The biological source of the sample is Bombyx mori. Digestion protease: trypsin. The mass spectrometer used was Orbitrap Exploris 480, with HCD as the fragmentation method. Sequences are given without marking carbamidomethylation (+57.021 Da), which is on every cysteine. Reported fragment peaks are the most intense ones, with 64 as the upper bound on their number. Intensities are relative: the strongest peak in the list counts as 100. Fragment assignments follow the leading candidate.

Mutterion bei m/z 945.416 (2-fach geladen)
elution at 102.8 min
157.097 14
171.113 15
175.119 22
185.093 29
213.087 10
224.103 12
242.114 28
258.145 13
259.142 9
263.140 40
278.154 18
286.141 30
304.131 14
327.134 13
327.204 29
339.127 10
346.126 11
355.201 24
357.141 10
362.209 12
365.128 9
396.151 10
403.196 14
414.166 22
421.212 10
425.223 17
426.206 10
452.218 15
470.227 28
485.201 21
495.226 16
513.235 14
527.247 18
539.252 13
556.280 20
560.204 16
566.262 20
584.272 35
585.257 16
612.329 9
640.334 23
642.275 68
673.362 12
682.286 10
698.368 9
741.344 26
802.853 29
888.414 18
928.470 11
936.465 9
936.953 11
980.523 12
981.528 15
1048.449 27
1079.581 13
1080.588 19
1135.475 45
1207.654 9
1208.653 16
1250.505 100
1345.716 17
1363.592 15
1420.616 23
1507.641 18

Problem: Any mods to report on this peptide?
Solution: Yes. Modification entry: deamidation on N8.

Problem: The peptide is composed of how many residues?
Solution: A total of 17 residues.

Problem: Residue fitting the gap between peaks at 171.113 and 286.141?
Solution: Gap of 115.028 observed, consistent with residue mass 115.027 for aspartate (D).

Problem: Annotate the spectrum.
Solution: 278.154 y2 +MK; 425.223 y3 +F; 585.257 y4 +C; 642.275 y5 +G; 741.344 y6 +V; 888.414 y7 +F; 1048.449 y8 +C; 1135.475 y9 +S; 1250.505 y10 +N(+0.98); 1363.592 y11 +L; 1420.616 y12 +G; 1507.641 y13 +S; 802.853 y14^2 +P; 171.113 b2 +LG; 286.141 b3 +D; 470.227 b5 +PS; 527.247 b6 +G; 640.334 b7 +L; 452.218 b5-H2O; 258.145 a3; 157.097 internal-VG; 185.093 internal-PS; 213.087 internal-DP; 224.103 internal-PSG-H2O; 242.114 internal-PSG; 355.201 internal-PSGL; 357.141 internal-GDPS; 365.128 internal-GCF

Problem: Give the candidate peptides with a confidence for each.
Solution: {"LGDPSGLN(+0.98)SCFVGCFMK": "99%"}

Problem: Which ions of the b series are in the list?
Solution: b2, b3, b5, b6 and b7.

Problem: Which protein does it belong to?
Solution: Odorant-binding protein 6 (OBP6, B8ZWK6), residues 97 to 113; number of other genes with the same peptide: 2.

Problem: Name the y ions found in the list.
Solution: y2, y3, y4, y5, y6, y7, y8, y9, y10, y11, y12, y13 and y14.

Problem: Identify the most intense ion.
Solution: mz=1250.505; ion=y10; description=the last 10 residues (NSCFVGCFMK), charge 1+